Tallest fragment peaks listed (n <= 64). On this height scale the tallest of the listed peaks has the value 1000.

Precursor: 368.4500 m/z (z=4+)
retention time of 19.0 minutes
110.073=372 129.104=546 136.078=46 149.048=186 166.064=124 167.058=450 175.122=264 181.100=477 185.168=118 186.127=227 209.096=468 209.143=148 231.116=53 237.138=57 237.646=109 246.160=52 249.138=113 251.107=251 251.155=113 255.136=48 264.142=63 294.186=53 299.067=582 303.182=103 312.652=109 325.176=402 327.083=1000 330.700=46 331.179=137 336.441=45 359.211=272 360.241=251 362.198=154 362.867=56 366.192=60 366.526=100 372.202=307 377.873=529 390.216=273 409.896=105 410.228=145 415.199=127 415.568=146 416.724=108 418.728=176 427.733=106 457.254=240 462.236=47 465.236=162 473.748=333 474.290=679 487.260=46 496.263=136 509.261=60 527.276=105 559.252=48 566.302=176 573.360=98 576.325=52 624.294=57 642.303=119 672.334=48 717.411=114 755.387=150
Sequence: EPLGKNDGSVNGKR
Certainty: very high
Modifications: none; Formula: C60H103N21O22; Calculated monoisotopic mass: 1469.7587 Da; Error: +8.3 ppm; Bond coverage: 10 of 13; Protein match: Tubulin-folding cofactor B (TBCB, Q99426); Location: 199-212; Protein's organism: Homo sapiens; Neutral mass: 1469.771 Da; Stretches of unproven order: E1-P2, G4-K5, G12-K13
Fragment matches: 175.122 = y(1); 209.096 = b(2)-H2O; 237.646 = y(4)(2+); 330.700 = y(6)(2+); 359.211 = y(7)(2+); 360.241 = y(3); 377.873 = y(11)(3+); 415.199 = int. GKND; 415.568 = y(12)(3+); 416.724 = y(8)(2+); 457.254 = y(4)-NH3; 465.236 = y(9)-NH3(2+); 473.748 = y(9)(2+); 474.290 = y(4); 566.302 = y(11)(2+); 573.360 = y(5); 717.411 = y(7)

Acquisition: Origin (species): Homo sapiens. Fragmentation technique: HCD.